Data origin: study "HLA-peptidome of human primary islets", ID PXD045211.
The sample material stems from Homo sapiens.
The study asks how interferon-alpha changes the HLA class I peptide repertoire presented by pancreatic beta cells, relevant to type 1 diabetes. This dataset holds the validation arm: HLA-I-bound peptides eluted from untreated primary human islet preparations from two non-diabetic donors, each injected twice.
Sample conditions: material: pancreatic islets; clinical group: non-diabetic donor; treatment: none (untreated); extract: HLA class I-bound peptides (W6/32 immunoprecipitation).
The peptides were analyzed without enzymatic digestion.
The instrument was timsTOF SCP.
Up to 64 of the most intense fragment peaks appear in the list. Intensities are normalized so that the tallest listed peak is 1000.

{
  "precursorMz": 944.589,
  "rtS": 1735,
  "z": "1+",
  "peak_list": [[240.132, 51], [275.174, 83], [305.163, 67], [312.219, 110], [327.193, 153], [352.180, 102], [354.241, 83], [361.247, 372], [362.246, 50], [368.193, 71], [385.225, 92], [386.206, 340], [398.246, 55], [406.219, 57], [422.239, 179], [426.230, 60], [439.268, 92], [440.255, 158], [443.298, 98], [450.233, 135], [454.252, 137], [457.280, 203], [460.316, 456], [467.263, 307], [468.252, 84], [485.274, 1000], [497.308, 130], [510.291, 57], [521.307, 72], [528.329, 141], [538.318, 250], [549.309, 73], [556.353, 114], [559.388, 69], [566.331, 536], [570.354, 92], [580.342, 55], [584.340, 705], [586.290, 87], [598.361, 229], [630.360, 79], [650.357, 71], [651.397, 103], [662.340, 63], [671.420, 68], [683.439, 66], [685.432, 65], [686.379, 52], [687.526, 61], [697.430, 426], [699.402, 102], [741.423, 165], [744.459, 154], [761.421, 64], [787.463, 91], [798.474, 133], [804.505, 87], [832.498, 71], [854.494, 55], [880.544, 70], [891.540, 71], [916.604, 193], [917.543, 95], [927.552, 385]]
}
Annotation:
y3+ +ITK: 361.25
y4+ +V: 460.32
y5+ +V: 559.39
y7+ +GQ: 744.46
b4+: 386.21
b5+ +V: 485.27
b6+ +V: 584.34
b7+ +I: 697.43
b8+ +T: 798.47
b4-H2O+: 368.19
b5-H2O+: 467.26
b5-NH3+: 468.25
b6-H2O+: 566.33
a5+: 457.28
a6+: 556.35
precursor-NH3+: 927.55
internal-LGQV: 398.25
y3+ isotope: 362.25
Match: SLGQVVITK
Match confidence: 0.99
Modifications: none
Chemical formula: C42H77N11O13
Calculated monoisotopic mass: 943.5702 Da
Matched intensity: 55%
Bond coverage: 6 of 8
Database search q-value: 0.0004
Protein match: Lysine-specific demethylase 4B (KDM4B, O94953)
Stretches of unproven order: S1-L2, G3-Q4